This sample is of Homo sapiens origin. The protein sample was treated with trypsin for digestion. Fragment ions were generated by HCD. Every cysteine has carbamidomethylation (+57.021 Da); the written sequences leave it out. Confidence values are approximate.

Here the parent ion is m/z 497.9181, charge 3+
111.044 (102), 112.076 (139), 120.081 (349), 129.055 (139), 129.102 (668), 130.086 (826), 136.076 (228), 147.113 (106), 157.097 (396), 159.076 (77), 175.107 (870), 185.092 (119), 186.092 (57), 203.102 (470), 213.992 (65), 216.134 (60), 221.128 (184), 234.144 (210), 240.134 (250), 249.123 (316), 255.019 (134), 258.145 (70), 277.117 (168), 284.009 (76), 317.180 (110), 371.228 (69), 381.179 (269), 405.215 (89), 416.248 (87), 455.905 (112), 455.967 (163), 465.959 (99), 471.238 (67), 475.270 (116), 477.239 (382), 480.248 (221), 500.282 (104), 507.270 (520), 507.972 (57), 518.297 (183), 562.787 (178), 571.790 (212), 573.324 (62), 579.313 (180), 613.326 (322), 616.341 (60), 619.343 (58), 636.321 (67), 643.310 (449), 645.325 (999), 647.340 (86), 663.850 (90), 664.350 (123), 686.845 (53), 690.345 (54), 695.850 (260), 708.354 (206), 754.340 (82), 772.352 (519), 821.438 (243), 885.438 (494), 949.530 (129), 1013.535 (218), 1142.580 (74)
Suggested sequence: TTFEKLEYVM(ox)SK - secure
Theoretical neutral mass: 1490.7327 Da
Intensity explained: 82%
Cleavages seen: 11 of 11
From protein: Ras-specific guanine nucleotide-releasing factor RalGPS2 (RALGPS2, Q86X27)
Location: 168-179
Precursor neutral mass: 1490.732 Da
Order not shown by the fragments: none
Ion assignments:
111.044 102 none
112.076 139 none
120.081 349 imm(F)
129.055 139 none
129.102 668 y1-H2O
130.086 826 y1-NH3
136.076 228 imm(Y)
147.113 106 y1
157.097 396 none
159.076 77 none
175.107 870 a2
185.092 119 b2-H2O
186.092 57 none
203.102 470 b2
213.992 65 none
216.134 60 y2-H2O
221.128 184 int. TF-CO
234.144 210 y2
240.134 250 int. EK-H2O
249.123 316 int. TF
255.019 134 none
258.145 70 int. EK
277.117 168 int. FE
284.009 76 none
317.180 110 y3-CH4SO
371.228 69 int. EKL
381.179 269 y3
405.215 89 int. FEK
416.248 87 y4-CH4SO
455.905 112 none
455.967 163 none
465.959 99 none
471.238 67 none
475.270 116 y8-CH4SO^2
477.239 382 none
480.248 221 y4
500.282 104 none
507.270 520 y8^2
507.972 57 none
518.297 183 int. FEKL
562.787 178 y9-H2O^2
571.790 212 y9^2
573.324 62 none
579.313 180 y5-CH4SO
613.326 322 y10-CH4SO^2
616.341 60 none
619.343 58 none
636.321 67 y10-H2O^2
643.310 449 y5
645.325 999 y10^2
647.340 86 none
663.850 90 y11-CH4SO^2
664.350 123 y11-CH4SO^2 isotope
686.845 53 y11-H2O^2
690.345 54 none
695.850 260 y11^2
708.354 206 y6-CH4SO
754.340 82 y6-H2O
772.352 519 y6
821.438 243 y7-CH4SO
885.438 494 y7
949.530 129 y8-CH4SO
1013.535 218 y8
1142.580 74 y9